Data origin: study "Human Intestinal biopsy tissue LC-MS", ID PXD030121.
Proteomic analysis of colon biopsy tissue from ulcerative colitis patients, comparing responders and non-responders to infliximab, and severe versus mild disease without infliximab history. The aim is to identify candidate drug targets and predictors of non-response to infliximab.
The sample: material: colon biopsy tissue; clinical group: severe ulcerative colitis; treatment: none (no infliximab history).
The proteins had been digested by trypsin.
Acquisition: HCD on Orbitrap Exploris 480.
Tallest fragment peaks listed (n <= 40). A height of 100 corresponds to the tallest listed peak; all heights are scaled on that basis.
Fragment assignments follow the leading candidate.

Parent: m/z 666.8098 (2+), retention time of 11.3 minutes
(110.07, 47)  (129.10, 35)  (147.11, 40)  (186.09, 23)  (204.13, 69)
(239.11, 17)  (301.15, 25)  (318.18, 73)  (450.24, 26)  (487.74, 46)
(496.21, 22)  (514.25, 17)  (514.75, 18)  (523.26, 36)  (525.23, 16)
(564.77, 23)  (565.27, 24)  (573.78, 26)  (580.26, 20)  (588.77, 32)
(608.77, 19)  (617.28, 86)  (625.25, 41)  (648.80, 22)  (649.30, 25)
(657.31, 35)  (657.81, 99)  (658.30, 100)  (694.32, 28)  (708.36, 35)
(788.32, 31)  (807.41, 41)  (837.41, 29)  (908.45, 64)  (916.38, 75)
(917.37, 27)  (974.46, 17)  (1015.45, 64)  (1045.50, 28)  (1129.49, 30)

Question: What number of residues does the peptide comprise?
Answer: It has 12 residues.

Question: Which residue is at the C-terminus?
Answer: That is lysine (K).

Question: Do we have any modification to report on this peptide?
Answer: No modifications to list.

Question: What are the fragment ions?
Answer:
* 147.11 = y(1) +K
* 204.13 = y(2) +G
* 318.18 = y(3) +N
* 708.36 = y(6) +YQV
* 837.41 = y(7) +E
* 974.46 = y(8) +H
* 487.74 = y(8)++
* 588.77 = y(10)++ +SD
* 617.28 = y(11)++ +G
* 496.21 = b(5)
* 625.25 = b(6) +E
* 788.32 = b(7) +Y
* 916.38 = b(8) +Q
* 1015.45 = b(9) +V
* 1129.49 = b(10) +N
* 301.15 = y(3)-NH3
* 580.26 = y(10)-NH3++
* 608.77 = y(11)-NH3++
* 129.10 = a(2)
* 657.81 = precursor-H2O++
* 658.30 = precursor-NH3++
* 110.07 = immonium H

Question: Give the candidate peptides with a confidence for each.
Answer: VGSDHEYQVNGK (confidence 0.99)

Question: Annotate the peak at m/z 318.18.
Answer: For m/z 318.18, the assignment is y(3): the last 3 residues (NGK), charge 1+.

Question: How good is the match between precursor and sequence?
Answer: The error is -4.2 ppm, given a calculated m/z of 666.8126.

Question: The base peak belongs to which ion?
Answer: The peak at m/z 658.30 comes from precursor-NH3++, that is, the whole peptide after loss of ammonia.